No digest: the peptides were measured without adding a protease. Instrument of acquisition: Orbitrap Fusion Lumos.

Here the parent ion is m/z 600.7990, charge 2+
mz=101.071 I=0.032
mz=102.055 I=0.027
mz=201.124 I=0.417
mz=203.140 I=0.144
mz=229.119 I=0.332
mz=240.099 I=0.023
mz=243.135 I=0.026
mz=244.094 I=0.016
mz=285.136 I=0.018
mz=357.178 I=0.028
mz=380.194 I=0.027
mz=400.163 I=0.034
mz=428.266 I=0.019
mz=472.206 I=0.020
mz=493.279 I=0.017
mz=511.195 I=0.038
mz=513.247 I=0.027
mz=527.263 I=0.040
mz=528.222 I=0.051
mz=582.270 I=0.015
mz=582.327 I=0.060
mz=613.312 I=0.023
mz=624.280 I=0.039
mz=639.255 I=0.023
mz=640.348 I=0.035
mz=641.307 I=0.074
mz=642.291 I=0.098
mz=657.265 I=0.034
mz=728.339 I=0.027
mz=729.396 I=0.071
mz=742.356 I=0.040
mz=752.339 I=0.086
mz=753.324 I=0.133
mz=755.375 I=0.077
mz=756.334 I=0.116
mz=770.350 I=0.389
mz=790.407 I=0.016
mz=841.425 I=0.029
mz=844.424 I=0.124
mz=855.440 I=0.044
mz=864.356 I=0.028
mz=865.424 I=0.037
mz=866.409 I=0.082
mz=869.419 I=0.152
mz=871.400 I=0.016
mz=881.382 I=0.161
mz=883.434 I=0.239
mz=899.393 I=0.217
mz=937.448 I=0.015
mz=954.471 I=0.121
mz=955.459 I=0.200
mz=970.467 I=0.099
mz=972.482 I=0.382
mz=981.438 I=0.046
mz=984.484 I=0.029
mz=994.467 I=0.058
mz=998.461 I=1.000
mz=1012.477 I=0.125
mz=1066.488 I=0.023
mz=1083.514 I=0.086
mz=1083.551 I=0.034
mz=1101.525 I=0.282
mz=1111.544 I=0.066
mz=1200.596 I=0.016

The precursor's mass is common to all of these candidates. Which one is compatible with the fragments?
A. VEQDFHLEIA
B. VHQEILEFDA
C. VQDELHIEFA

The answer is A, VEQDFHLEIA.

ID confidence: confident, 99%
Explained peaks:
101.071: Q immonium
102.055: E immonium
201.124: a2
203.140: y2
229.119: b2
243.135: int. LE
244.094: int. QD
285.136: int. FH
357.178: b3
380.194: int. HLE
400.163: int. DFH
472.206: b4
493.279: int. HLEI
513.247: int. DFHL
527.263: int. FHLE
528.222: int. QDFH
582.327: y5
728.339: a6
729.396: y6
756.334: b6
841.425: a7
844.424: y7
869.419: b7
954.471: y8-H2O
955.459: y8-NH3
970.467: a8
972.482: y8
981.438: b8-NH3
998.461: b8
1083.514: y9-H2O
1083.551: a9
1101.525: y9
1111.544: b9
1200.596: p